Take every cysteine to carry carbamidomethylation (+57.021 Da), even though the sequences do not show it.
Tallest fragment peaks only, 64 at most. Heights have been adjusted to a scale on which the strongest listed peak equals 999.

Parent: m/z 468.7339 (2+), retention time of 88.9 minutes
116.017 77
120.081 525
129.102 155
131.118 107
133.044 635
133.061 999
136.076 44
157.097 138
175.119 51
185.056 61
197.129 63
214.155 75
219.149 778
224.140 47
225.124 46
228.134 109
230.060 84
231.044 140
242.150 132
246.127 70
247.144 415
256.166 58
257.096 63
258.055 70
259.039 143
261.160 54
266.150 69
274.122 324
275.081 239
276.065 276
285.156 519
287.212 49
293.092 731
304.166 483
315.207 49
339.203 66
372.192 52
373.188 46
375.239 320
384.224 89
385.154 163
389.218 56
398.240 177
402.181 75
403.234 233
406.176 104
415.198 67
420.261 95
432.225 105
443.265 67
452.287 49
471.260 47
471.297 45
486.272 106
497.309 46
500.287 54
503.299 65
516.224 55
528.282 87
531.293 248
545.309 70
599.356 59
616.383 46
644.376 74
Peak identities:
ion	m/z
y(1)	133.061
y(2)	293.092
y(3)	406.176
b(2)	247.144
b(3)	304.166
b(4)	403.234
b(5)	531.293
b(6)	644.376
y(2)-H2O	275.081
y(2)-NH3	276.065
y(4)-H2O	516.224
a(2)	219.149
a(4)	375.239
a(5)	503.299
a(6)	616.383
internal VG-CO	129.102
internal VG	157.097
internal QL-CO	214.155
internal VQ	228.134
internal QL	242.150
internal LC-CO	246.127
internal VGV	256.166
internal LC	274.122
internal GVQ	285.156
internal VGVQ	384.224
internal GVQL	398.240
internal QLC	402.181
immonium F	120.081
immonium C(cam)	133.044
Ranked matches: {"FVGVQLCN": 0.99}
Modified residues: only the fixed ones; Precursor error: -0.3 ppm; Matched intensity: 77%; Bond coverage: 6 of 7; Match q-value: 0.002; Source protein: Target of Nesh-SH3 (ABI3BP, Q7Z7G0); Position in protein: 969-976; Species: Homo sapiens; Measured neutral mass: 935.453 Da; Peptide ends: one end was not made by the enzyme; Order not fixed by the main ion series: F1-V2

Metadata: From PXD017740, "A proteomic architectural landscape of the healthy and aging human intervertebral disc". Taxonomy: Homo sapiens. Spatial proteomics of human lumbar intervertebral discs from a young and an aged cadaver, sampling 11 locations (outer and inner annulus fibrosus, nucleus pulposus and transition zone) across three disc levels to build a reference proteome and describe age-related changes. Sample details: material: intervertebral disc; extract: 4M guanidine hydrochloride extract, tryptic peptides; fraction: high pH reversed-phase fraction 2. Cleavage enzyme: trypsin. For these measurements the instrument was Orbitrap Fusion Lumos and fragmentation was done by HCD.